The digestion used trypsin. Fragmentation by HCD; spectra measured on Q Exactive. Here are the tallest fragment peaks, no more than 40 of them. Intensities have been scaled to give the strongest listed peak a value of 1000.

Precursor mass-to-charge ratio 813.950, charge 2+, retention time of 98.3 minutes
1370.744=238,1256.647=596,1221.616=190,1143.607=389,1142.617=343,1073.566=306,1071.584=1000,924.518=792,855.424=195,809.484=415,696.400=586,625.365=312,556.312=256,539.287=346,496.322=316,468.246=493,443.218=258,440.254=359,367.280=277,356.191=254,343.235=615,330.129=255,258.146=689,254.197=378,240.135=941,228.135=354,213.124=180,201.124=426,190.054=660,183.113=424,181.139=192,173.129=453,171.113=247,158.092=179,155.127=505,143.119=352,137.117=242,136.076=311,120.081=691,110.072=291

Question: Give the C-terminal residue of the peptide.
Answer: K, lysine.

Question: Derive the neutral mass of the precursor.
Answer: Computed: 1625.885 Da. Method: (m/z − 1.00728) × 2.

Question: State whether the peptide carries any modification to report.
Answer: Yes: a heavy SILAC label on K15.

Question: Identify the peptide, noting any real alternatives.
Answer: LSGLNAFDIAEELVK[Label:13C(6)15N(2)]
Confidence: very high

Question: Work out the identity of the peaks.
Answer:
ion	m/z
y1+	155.127
y2+	254.197
y3+	367.280
y4+	496.322
y5+	625.365
y6+	696.400
y7+	809.484
y8+	924.518
y9+	1071.584
y10+	1142.617
y11+	1256.647
b2+	201.124
b3+	258.146
b6+	556.312
y1-H2O+	137.117
b2-H2O+	183.113
b3-H2O+	240.135
b5-NH3+	468.246
b6-NH3+	539.287
a2+	173.129
internal GL-CO	143.119
internal GL	171.113
internal LN	228.135
internal AEE	330.129
internal GLNA	356.191
internal IAEE	443.218
imm F	120.081